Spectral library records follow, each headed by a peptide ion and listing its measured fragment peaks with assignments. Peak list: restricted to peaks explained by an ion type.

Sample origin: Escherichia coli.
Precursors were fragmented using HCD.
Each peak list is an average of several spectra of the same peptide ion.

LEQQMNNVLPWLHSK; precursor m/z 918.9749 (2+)
[
129.103 [13.6] (y1-H2O+)
147.113 [9.0] (y1+)
215.140 [27.0] (a2+)
234.146 [12.7] (y2+)
243.135 [16.2] (b2+)
484.289 [16.2] (y4+)
767.422 [100.0] (y6+)
880.508 [32.0] (y7+)
979.574 [9.3] (y8+)
1093.617 [11.0] (y9+)
1207.662 [21.0] (y10+)
1338.703 [17.6] (y11+)
1339.703 [18.9] (y11+ isotope)
]
Est. probability: 99%

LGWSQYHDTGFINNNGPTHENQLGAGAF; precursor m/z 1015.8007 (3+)
[
237.123 [73.9] (y2+)
257.125 [100.0] (int. GAGA)
294.145 [33.7] (y3+)
422.204 [33.1] (y5+)
535.288 [23.3] (y6+)
646.789 [19.8] (b11++)
817.371 [19.8] (b14++)
872.405 [35.0] (b7+)
987.434 [42.4] (b8+)
1088.481 [29.6] (b9+)
1145.501 [28.5] (b10+)
1183.518 [23.5] (b21-NH3++)
1192.031 [45.6] (b21++)
1247.555 [54.0] (b22-NH3++)
1256.069 [89.1] (b22++)
1292.572 [78.0] (b11+)
1298.607 [29.3] (y13+)
1312.604 [33.0] (b23++)
1341.115 [34.4] (b24++)
1405.650 [85.9] (b12+)
1519.697 [23.6] (b13+)
]
Est. probability: 99%